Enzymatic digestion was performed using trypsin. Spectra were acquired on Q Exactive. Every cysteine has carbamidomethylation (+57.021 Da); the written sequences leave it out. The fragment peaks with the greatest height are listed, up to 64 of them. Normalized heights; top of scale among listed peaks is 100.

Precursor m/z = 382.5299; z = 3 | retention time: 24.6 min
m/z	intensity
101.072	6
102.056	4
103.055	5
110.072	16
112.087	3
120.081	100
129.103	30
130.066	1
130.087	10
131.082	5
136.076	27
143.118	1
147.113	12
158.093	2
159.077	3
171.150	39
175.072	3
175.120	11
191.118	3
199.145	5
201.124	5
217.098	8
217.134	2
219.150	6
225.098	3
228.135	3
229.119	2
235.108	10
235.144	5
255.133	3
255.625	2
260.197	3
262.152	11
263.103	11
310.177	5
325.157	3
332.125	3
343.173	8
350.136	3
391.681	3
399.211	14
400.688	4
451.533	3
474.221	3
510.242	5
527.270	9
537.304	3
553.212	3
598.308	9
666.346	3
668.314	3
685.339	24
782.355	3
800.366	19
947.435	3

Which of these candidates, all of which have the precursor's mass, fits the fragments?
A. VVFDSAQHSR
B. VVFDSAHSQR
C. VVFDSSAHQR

VVFDSAQHSR (A). The number of matched b and y ions is 12 for A, 10 for B and 9 for C.

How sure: very strong, 99%
Peak identities:
| m/z | ion |
|---|---|
| 175.120 | y1 |
| 262.152 | y2 |
| 399.211 | y3 |
| 527.270 | y4 |
| 598.308 | y5 |
| 685.339 | y6 |
| 343.173 | y6^2+ |
| 800.366 | y7 |
| 400.688 | y7^2+ |
| 947.435 | y8 |
| 474.221 | y8^2+ |
| 199.145 | b2 |
| 158.093 | y1-NH3 |
| 510.242 | y4-NH3 |
| 255.133 | y4-H2O^2+ |
| 255.625 | y4-NH3^2+ |
| 668.314 | y6-NH3 |
| 782.355 | y7-H2O |
| 391.681 | y7-H2O^2+ |
| 171.150 | a2 |
| 131.082 | int(SA-CO) |
| 159.077 | int(SA) |
| 225.098 | int(HS) |
| 235.108 | int(FD-CO) |
| 263.103 | int(FD) |
| 332.125 | int(FDS-H2O) |
| 350.136 | int(FDS) |
| 101.072 | imm. Q |
| 110.072 | imm. H |
| 112.087 | imm. R-NH3 |
| 120.081 | imm. F |